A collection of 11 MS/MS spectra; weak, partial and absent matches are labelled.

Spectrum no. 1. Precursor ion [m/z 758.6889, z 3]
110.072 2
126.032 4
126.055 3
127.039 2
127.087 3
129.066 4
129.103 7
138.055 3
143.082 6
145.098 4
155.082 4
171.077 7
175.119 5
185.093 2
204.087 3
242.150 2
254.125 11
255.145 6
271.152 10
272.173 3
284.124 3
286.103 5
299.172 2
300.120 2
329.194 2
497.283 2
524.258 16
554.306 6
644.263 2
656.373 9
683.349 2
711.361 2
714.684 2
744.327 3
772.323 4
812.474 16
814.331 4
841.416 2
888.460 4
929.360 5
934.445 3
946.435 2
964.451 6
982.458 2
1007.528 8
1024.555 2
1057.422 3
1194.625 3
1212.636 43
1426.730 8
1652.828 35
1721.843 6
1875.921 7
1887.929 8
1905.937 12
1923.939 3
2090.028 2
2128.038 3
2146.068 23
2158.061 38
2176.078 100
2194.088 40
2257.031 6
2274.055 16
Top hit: NRPSS(+79.97)PEVDTSPDRPTSVPR
Confidence in the match: probable, 85%
Alternatives: NRPS(+79.97)SPEVDTSPDRPTSVPR (unlikely, 15%)
The fragments leave the site open.
Theoretical neutral mass: 2273.0438 Da; Cleavages seen: 9 of 19; Order not shown by the fragments: N1-R2, P3-S5, P6-E7, V8-D9, T10-S11, P12-D13, P15-V18
Identified fragments (best match): 1212.636 y11+; 1652.828 y15+; 524.258 b5-H3PO4+; 2274.055 parent+; 812.474 y7+; 1905.937 y18-H3PO4+; 254.125 b2-NH3+; 271.152 b2+; 656.373 y6+; 1007.528 y9-NH3+; 1426.730 y13+; 964.451 b9-H3PO4+; 1721.843 y16-H3PO4+; 255.145 y2-NH3+; 175.119 y1+; 272.173 y2+; 1194.625 y11-H2O+; 1024.555 y9+; 300.120 internal-SPD

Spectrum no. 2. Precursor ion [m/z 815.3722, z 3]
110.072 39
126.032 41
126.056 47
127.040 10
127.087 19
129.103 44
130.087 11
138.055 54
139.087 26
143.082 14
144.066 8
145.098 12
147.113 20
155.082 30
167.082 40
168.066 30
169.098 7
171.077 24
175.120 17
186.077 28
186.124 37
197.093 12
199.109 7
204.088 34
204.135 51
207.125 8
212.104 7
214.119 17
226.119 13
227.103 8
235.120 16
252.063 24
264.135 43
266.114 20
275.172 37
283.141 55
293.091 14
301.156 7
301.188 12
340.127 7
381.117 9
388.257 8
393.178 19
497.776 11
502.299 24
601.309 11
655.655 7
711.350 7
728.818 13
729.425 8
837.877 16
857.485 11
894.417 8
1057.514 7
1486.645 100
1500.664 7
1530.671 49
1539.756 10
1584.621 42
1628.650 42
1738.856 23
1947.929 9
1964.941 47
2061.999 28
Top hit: NVS(+79.97)PPEAQTSDNQHQQVNIAGK via the M+2 peak
Confidence in the match: probable, 95%
Alternatives: none close
Theoretical neutral mass: 2441.0972 Da; Cleavages seen: 14 of 21; Order not shown by the fragments: N1-V2, P5-E6, A7-Q8, T9-Q13
Identified fragments: 283.141 b3-H3PO4+; 204.135 y2+; 1964.941 y18+; 129.103 y1-H2O+; 110.072 imm(H); 186.124 a2+; 275.172 y3+; 2061.999 y19+; 502.299 y5+; 1738.856 y16+; 147.113 y1+; 214.119 b2+; 197.093 b2-NH3+; 301.188 y6++; 497.776 y9++; 130.087 y1-NH3+; 857.485 y8+; 1539.756 y14+; 1947.929 y18-NH3+; 381.117 b3+; 729.425 y7+; 388.257 y4+; 711.350 y13-NH3++

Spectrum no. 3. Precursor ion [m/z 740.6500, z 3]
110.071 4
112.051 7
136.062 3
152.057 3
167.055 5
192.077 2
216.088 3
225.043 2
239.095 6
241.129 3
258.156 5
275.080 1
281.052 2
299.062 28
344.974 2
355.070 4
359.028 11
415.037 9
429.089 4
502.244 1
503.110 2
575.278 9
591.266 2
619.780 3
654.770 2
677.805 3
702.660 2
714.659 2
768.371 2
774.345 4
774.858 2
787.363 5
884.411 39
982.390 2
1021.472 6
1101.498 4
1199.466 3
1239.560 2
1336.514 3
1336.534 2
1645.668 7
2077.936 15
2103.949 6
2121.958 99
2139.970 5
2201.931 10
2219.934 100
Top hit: TRPTS(+79.97)QDFADHPPDLRDGD
Confidence in the match: possible, 55%
Alternatives: TRPT(+79.97)SQDFADHPPDLRDGD (unlikely, 35%)
The fragments leave the site open.
Protein: Tight junction protein ZO-1-like (A0A913X555); Organism: Exaiptasia diaphana
Identified fragments (best match): 2219.934 parent+; 884.411 y8+; 575.278 y5+; 1645.668 b14+; 1021.472 y9+; 787.363 y7+; 258.156 b2+; 1101.498 b10-H3PO4+; 110.071 imm(H); 774.345 b14-H3PO4++; 677.805 y12++; 619.780 b11-H3PO4++; 241.129 b2-NH3+; 1199.466 b10+; 1336.534 b11+; 768.371 b7-H3PO4+

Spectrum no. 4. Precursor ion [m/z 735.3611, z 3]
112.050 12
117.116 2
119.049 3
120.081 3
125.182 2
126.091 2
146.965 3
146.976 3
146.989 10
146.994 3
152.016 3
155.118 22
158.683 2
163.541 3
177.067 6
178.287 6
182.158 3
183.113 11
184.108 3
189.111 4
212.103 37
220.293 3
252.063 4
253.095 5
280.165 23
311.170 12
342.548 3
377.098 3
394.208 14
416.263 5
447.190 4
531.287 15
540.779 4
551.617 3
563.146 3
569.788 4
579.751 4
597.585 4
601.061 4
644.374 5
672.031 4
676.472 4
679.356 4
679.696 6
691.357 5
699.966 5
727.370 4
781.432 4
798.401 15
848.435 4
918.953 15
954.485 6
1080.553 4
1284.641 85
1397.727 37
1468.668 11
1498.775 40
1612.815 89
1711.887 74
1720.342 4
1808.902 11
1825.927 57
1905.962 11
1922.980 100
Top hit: S(+79.97)LPNVNTIGFGQNHIDLQR via the M+1 peak
Confidence in the match: confident, 99%
Alternatives: none close
Theoretical neutral mass: 2202.0583 Da; Cleavages seen: 13 of 18; Protein: Uncharacterized protein (A0A913Y6U6); Organism: Exaiptasia diaphana; Order not shown by the fragments: G9-F10, G11-N13, L17-R19
Identified fragments: 1922.980 y17+; 1612.815 y14+; 1284.641 y11+; 1711.887 y15+; 1825.927 y16+; 1498.775 y13+; 1397.727 y12+; 212.103 internal-PN; 280.165 b3-H3PO4+; 798.401 y14-NH3++; 531.287 y4+; 394.208 b4-H3PO4+; 311.170 internal-PNV; 1808.902 y16-NH3+; 183.113 b2-H3PO4+; 1905.962 y17-NH3+; 679.696 y18+++ isotope; 416.263 y3+; 253.095 a2+; 644.374 y5+; 540.779 y9++; 1080.553 y9+; 781.432 y6+; 679.356 y18+++; 184.108 internal-PN-CO; 120.081 imm(F)

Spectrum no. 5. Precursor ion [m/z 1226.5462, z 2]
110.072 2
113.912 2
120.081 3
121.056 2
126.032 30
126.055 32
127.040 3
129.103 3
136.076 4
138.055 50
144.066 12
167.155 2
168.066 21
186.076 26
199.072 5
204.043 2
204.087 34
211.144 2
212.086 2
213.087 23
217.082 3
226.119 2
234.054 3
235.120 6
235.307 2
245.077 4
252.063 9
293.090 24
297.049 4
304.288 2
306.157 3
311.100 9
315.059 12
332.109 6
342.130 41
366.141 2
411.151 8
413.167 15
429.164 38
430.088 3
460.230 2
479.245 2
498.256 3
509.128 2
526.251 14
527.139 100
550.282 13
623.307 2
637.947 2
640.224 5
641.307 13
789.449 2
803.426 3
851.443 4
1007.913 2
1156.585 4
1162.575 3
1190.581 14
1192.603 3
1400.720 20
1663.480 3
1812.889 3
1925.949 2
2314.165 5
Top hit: MLPHAPGVQMQPIPEDALPDES(+79.97)
Confidence in the match: probable, 90%
Alternatives: none close
Theoretical neutral mass: 2451.0851 Da; Cleavages seen: 9 of 21; Order not shown by the fragments: M1-H4, P6-V8, Q9-Q11, P12-I13, P14-A17, E21-S22
Identified fragments: 527.139 y4+; 342.130 internal-PED; 429.164 y4-H3PO4+; 1400.720 b13+; 413.167 internal-PEDA; 1190.581 b11+; 526.251 internal-PEDAL; 641.307 internal-PGVQMQ; 550.282 b5+; 315.059 y2+; 332.109 y3-H3PO4+; 640.224 y5+; 297.049 y2-H2O+; 803.426 b8+; 217.082 y2-H3PO4+; 430.088 y3+; 306.157 internal-PHA; 1812.889 b17+; 460.230 internal-PHAPG; 1925.949 b18+; 479.245 b4+; 226.119 internal-APG; 509.128 y4-H2O+; 623.307 internal-PIPEDA; 110.072 imm(H)

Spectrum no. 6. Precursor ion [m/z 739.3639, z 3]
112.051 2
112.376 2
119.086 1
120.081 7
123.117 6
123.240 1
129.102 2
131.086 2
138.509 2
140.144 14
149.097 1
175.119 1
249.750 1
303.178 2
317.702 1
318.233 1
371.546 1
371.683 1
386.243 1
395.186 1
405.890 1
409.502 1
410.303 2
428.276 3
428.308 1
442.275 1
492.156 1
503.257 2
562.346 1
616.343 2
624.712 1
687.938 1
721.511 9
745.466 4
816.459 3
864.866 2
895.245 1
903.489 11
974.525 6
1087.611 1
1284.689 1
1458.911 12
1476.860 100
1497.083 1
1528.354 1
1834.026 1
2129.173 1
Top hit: NKSLS(+79.97)DAFANLASSILAEQR via the M+1 peak
Confidence in the match: possible, 50%
Alternatives: NKS(+79.97)LSDAFANLASSILAEQR via the M+1 peak (unlikely, 35%)
The fragments leave the site open.
Protein: Vacuolar protein sorting-associated protein 13A (A0A913YRT7); Organism: Exaiptasia diaphana
Identified fragments (best match): 903.489 y8+; 120.081 imm(F); 974.525 y9+; 816.459 y7+; 616.343 y5+; 303.178 y2+; 503.257 y4+; 1087.611 y10+; 175.119 y1+

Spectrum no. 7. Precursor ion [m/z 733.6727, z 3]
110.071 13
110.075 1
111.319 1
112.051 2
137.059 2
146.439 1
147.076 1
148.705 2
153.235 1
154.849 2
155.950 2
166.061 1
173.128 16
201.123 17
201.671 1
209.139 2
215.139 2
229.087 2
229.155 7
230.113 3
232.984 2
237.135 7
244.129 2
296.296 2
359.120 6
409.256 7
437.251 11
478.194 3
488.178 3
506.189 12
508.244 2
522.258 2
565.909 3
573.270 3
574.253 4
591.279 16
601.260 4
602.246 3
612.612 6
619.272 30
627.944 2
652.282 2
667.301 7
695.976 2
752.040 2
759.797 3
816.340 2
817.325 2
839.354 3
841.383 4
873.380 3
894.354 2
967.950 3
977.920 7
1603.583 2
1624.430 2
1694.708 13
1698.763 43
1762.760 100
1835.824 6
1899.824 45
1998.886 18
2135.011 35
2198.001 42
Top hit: none found

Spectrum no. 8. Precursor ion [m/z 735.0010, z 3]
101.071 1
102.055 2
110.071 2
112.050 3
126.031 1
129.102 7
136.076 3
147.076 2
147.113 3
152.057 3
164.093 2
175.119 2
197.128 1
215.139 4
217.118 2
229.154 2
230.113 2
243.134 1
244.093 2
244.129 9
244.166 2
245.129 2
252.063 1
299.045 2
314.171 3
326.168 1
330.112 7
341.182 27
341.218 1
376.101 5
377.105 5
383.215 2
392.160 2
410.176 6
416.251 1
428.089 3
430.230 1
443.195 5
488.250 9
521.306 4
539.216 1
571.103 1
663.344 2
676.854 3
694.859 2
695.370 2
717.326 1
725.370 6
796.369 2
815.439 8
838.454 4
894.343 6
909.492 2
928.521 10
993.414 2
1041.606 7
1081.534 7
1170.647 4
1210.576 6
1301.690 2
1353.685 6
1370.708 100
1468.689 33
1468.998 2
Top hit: RNS(+79.97)VNDQVQ(+0.98)GDAIDNIAHR
Confidence in the match: probable, 85%
Alternatives: something else (unlikely, 15%)
Theoretical neutral mass: 2201.9815 Da; Cleavages seen: 8 of 18; Protein: SH3 and multiple ankyrin repeat domains protein 2-like (A0A913XE25); Organism: Exaiptasia diaphana; Order not shown by the fragments: R1-Q7, G10-D11, D14-I16, A17-H18
Identified fragments: 1081.534 y10+; 894.343 b7+; 725.370 y6+; 1210.576 y11+; 838.454 y7+; 175.119 y1+; 110.071 imm(H); 993.414 b8+; 796.369 b7-H3PO4+; 383.215 y3+; 909.492 y8+; 101.071 imm(Q)

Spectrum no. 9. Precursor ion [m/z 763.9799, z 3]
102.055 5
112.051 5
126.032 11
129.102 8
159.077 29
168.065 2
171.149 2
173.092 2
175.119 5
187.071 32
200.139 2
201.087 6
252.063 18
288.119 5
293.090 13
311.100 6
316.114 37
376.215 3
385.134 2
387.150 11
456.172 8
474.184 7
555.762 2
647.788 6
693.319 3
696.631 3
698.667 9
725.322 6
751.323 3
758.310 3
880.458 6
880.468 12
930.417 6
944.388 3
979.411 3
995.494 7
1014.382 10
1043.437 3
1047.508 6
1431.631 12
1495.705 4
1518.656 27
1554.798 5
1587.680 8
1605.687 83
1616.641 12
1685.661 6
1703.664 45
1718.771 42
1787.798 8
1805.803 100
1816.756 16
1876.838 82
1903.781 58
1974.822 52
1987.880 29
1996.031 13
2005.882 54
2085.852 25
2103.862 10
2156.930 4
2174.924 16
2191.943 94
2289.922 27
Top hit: DAEASISSHDS(+79.97)DDESYGLRR
Confidence in the match: likely, 65%
Alternatives: DAEASISS(+79.97)HDSDDESYGLRR (unlikely, 35%)
The fragments leave the site open.
Protein: HTH CENPB-type domain-containing protein (A0A913WYE2); Organism: Exaiptasia diaphana
Identified fragments (best match): 1805.803 y16-H3PO4+; 1605.687 y14-H3PO4+; 1876.838 y17-H3PO4+; 1903.781 y16+; 2005.882 y18-H3PO4+; 1974.822 y17+; 1703.664 y14+; 1718.771 y15-H3PO4+; 316.114 b3+; 187.071 b2+; 159.077 a2+; 2289.922 parent+; 1518.656 y13-H3PO4+; 2085.852 y18-H2O+; 1816.756 y15+; 2174.924 y19+; 880.468 y7+; 1431.631 y12-H3PO4+; 1616.641 y13+; 387.150 b4+; 2103.862 y18+; 456.172 b5-H2O+; 474.184 b5+; 995.494 y8+; 201.087 internal-AE; 1685.661 y14-H2O+; 647.788 y11-H3PO4++; 175.119 y1+; 102.055 imm(E); 288.119 a3+; 758.310 parent-NH3+++; 979.411 y17-NH3++; 1043.437 y18-H2O++; 376.215 y6++; 173.092 internal-AE-CO; 555.762 y9++

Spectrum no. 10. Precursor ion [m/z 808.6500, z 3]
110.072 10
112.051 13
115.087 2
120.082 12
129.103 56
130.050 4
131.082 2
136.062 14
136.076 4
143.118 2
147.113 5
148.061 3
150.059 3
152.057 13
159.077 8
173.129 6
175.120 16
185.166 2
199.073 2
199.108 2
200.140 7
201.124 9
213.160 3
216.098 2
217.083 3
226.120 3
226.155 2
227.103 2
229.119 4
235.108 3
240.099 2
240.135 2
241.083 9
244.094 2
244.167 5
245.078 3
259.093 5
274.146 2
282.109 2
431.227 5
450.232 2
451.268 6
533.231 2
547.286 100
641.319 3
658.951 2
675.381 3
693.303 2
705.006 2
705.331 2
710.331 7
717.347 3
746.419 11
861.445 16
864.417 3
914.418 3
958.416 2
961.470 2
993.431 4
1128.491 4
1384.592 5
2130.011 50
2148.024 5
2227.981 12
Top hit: FAS(+79.97)RQS(+79.97)GMES(+79.97)ELDAKPTSSR
Confidence in the match: likely, 75%
Alternatives: something else (unlikely, 25%)
Identified fragments: 547.286 y5+; 861.445 y8+; 175.120 y1+; 120.082 imm(F); 746.419 y7+; 431.227 y8++; 675.381 y6+; 274.146 y5++; 450.232 y4+

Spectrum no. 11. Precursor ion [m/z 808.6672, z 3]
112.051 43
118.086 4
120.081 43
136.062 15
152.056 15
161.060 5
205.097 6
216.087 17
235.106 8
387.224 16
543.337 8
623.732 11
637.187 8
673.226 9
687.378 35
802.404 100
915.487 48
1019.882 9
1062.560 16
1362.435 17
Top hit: DFDKDS(+79.97)DDEGSAFLDGSRPTAV
Confidence in the match: likely, 70%
Alternatives: DFDKDSDDEGS(+79.97)AFLDGSRPTAV (unlikely, 20%)
The fragments leave the site open.
Protein: Uncharacterized protein (A0A913YQY9); Organism: Exaiptasia diaphana
Identified fragments (best match): 802.404 y8+; 915.487 y9+; 120.081 imm(F); 687.378 y7+; 1362.435 b12+; 387.224 y4+; 1062.560 y10+; 235.106 a2+; 118.086 y1+

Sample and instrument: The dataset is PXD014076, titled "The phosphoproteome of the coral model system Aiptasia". Organism: Exaiptasia diaphana. The protease used was trypsin. Where isotope peaks gave a fragment's charge, it was converted to its singly charged m/z.